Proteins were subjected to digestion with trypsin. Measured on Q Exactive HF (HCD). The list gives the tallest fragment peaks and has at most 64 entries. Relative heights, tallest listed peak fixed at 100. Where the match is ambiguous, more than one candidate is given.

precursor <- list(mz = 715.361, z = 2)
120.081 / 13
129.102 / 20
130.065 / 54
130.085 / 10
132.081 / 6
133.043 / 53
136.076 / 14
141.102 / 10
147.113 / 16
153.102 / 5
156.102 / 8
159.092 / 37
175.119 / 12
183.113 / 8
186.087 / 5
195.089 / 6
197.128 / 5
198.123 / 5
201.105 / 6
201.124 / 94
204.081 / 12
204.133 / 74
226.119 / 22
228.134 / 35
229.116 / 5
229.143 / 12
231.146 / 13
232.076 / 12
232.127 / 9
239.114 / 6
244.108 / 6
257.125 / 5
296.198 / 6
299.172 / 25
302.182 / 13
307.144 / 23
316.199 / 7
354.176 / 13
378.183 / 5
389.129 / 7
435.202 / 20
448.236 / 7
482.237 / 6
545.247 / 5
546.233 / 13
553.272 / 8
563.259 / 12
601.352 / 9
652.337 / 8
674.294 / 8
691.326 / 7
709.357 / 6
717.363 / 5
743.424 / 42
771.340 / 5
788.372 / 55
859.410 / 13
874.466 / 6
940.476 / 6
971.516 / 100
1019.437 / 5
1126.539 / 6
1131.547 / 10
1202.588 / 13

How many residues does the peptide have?
It has 12 residues.

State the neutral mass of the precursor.
Neutral mass: 1428.707 Da; formula: (m/z − 1.00728) × 2.

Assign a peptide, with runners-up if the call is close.
1. INAC[+57.0215]PMPVVIC[+57.0215]R - 0.99

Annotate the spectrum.
m/z 133.043: immonium C(cam)
m/z 175.119: y1
m/z 228.134: b2
m/z 296.198: int(PVV)
m/z 299.172: b3
m/z 389.129: int(C[+57.0215]PM)
m/z 448.236: y3
m/z 743.424: y6
m/z 874.466: y7
m/z 971.516: y8
m/z 1131.547: y9
m/z 1202.588: y10
Further peaks fit a co-eluting peptide: DISGLTHGVGWC[+57.0215]APQQGAC[+57.0215]K (3+), giving y1 147.113, y2 307.144, y3 378.183, y4 435.202, y5 563.259, y7 788.372, y8 859.410, y9 1019.437